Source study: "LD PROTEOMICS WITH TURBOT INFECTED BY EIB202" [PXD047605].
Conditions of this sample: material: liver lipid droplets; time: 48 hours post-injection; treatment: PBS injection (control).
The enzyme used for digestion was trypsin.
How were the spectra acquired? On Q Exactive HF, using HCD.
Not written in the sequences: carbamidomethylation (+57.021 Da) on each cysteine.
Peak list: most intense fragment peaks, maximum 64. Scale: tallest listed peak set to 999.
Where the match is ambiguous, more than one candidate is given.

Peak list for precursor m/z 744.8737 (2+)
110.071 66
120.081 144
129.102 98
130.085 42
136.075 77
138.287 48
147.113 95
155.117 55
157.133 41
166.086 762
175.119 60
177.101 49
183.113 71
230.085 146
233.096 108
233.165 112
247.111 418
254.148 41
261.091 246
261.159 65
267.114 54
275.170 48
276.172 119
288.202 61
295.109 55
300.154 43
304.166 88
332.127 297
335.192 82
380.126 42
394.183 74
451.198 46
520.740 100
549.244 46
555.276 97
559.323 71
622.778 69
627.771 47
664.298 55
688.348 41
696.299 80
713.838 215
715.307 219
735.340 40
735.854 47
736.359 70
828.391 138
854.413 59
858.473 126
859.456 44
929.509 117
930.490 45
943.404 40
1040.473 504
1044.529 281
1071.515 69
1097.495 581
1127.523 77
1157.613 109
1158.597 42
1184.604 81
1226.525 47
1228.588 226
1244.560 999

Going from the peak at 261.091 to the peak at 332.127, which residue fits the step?
With a residue mass of 71.037, alanine (A) matches the gap of 71.036.

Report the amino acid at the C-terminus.
Residue: lysine (K).

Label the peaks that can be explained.
147.113 → y_1
275.170 → y_2
559.323 → y_5
858.473 → y_8
929.509 → y_9
1044.529 → y_10
1157.613 → y_11
261.091 → b_2
332.127 → b_3
129.102 → y_1-H2O
130.085 → y_1-NH3
233.096 → a_2
735.854 → precursor-H2O^2
736.359 → precursor-NH3^2

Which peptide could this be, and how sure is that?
{"MEAIDALGEGNLQK": 0.99}